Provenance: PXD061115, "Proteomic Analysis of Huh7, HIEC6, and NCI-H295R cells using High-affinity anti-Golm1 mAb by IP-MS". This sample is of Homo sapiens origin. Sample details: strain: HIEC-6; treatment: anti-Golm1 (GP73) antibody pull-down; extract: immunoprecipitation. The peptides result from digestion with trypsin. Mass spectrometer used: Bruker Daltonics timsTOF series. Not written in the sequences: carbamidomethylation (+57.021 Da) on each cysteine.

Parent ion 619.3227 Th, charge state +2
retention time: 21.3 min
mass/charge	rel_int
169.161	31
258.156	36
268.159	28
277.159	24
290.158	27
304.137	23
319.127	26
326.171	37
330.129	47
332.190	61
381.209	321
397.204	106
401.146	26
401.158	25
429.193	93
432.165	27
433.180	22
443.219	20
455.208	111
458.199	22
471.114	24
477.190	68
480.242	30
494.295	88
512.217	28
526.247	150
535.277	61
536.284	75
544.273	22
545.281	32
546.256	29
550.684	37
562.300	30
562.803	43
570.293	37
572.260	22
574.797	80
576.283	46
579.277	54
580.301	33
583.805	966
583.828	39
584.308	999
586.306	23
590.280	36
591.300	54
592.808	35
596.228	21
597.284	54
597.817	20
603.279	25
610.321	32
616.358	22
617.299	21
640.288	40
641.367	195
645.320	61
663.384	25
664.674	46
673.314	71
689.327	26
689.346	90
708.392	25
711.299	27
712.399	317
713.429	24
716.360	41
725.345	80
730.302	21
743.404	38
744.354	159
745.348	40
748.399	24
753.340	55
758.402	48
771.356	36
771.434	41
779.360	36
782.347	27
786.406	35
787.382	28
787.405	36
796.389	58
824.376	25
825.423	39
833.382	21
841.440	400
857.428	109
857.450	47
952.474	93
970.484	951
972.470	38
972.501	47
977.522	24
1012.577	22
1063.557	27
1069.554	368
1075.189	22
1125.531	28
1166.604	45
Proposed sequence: APVEEAFLYAK
Confidence: secure, 99%
Next best: none found
PTMs: none
Elemental formula: C59H88N12O17
Monoisotopic mass: 1236.6390 Da
Precursor mass error: -6.6 ppm
Matched intensity: 70%
Bonds covered: 8 of 10
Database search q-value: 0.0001
Protein: Xaa-Pro aminopeptidase 3 (XPNPEP3, Q9NQH7)
Residues: 275-285
Taxon: Homo sapiens
Neutral mass: 1236.631 Da
Order taken from the database: Y9-K11
Annotation:
mz,ion
381.209,y3
494.295,y4
641.367,y5
712.399,y6
841.440,y7
970.484,y8
1069.554,y9
535.277,y9^2
1166.604,y10
583.805,y10^2
397.204,b4
526.247,b5
597.284,b6
744.354,b7
857.428,b8
952.474,y8-H2O
574.797,y10-H2O^2
579.277,b6-H2O
716.360,a7
610.321,parent-H2O^2
326.171,internal PVE
330.129,internal EEA
429.193,internal VEEA
455.208,internal PVEE
673.314,internal PVEEAF
584.308,y10^2 iso1